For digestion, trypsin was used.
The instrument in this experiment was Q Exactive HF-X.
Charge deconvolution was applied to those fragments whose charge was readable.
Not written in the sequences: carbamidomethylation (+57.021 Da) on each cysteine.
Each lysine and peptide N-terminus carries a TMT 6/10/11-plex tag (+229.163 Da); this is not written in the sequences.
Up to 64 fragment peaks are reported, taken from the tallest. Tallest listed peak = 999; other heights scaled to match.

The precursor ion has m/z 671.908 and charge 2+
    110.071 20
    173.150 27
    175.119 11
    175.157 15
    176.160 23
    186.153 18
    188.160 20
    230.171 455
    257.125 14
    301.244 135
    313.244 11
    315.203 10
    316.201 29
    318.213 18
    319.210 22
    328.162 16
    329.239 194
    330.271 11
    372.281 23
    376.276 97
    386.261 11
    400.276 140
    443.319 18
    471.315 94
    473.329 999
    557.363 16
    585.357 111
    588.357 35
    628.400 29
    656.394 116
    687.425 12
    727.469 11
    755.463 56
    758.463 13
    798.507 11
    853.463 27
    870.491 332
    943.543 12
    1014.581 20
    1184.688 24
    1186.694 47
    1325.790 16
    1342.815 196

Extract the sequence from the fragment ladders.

Precursor: m/z 671.908; charge: 2+; neutral mass: 1341.801 Da.

y ions read from the C-terminal end; the starting point is water plus a proton (19.018):
y1 376.276: +357.258 = K(+229.16)
y2 473.329: +97.053 = P
y3 588.357: +115.028 = D
y4 687.425: +99.068 = V
y5 758.463: +71.038 = A
y7 943.543: +185.080 = possibly A + N, or G + Q
y8 1014.581: +71.038 = A
Going from the last y ion to the whole peptide (MH+): 328.23 = V with the terminal +229.16

b ladder from the N-terminus, baseline proton = 1.007:
b1 329.239: +328.232 = V with the terminal +229.16
b2 400.276: +71.037 = A
b3 471.315: +71.039 = A
b4 585.357: +114.042 = N
b5 656.394: +71.037 = A
b6 755.463: +99.069 = V
b7 870.491: +115.028 = D
Taking water and the last b ion from MH+ leaves 454.31 = possibly K(+229.16) + P

Match = VAANAVDPK, mass (calc.) = 1341.802 Da.

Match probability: 99%
Peaks accounted for: {"230.171": "tag ion", "257.125": "internal-AAN", "301.244": "a1", "328.162": "internal-AANA", "329.239": "b1", "372.281": "a2", "376.276": "y1", "400.276": "b2", "443.319": "a3", "471.315": "b3", "473.329": "y2", "557.363": "a4", "585.357": "b4", "588.357": "y3", "628.400": "a5", "656.394": "b5", "687.425": "y4", "727.469": "a6", "755.463": "b6", "758.463": "y5", "853.463": "b7-NH3", "870.491": "b7", "943.543": "y7", "1014.581": "y8", "1342.815": "prec"}